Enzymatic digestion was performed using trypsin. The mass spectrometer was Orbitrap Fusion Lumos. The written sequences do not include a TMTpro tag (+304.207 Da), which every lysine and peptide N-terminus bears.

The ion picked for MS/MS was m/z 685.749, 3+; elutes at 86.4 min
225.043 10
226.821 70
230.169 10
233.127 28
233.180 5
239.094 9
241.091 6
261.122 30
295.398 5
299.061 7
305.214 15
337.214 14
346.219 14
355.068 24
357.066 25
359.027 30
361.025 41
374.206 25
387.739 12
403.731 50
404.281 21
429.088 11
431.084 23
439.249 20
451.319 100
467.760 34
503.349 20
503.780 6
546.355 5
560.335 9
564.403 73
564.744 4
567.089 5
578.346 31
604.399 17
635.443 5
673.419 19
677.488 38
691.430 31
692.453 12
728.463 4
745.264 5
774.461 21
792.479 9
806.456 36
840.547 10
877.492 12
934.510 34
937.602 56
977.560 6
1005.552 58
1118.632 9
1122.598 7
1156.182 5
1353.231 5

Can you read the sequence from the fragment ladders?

At charge 3+, a precursor m/z of 685.749 gives a neutral mass of 2054.225 Da.

We read the y series from the C-terminus, starting from water plus a proton (19.018):
y1 451.319: +432.301 = K(+304.21)
y2 564.403: +113.084 = L/I
y3 677.488: +113.085 = L/I
y4 840.547: +163.059 = Y
y5 937.602: +97.055 = P
The last y ion falls 1117.63 short of MH+, which corresponds to residues not identified by this step

Beginning at a proton (1.007), read the b ions from the N-terminus:
b? 578.346: +577.339 = residues not identified by this step
b? 691.430: +113.084 = L/I
b? 806.456: +115.026 = D
b? 877.492: +71.036 = A
b? 934.510: +57.018 = G
b? 1005.552: +71.042 = A
b? 1118.632: +113.080 = L/I

That gives (577.339 Da)LDAGALPYLLK; these steps do not settle the rest. Read L as L or I.

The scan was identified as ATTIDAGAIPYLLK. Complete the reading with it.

577.339 Da is [TMTpro]-ATT, whose residues add up to 577.340.
The peptide's calculated mass is 2054.227 Da.

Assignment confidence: 99%
Interpreted peaks: int PY-CO = 233.127, int PY = 261.122, whole tag = 305.214, int IPY = 374.206, y1+ = 451.319, b3-H2O+ = 560.335, y2+ = 564.403, b3+ = 578.346, b4-H2O+ = 673.419, y3+ = 677.488, b4+ = 691.430, b5+ = 806.456, y4+ = 840.547, b6+ = 877.492, b7+ = 934.510, y5+ = 937.602, a8+ = 977.560, b8+ = 1005.552, b9+ = 1118.632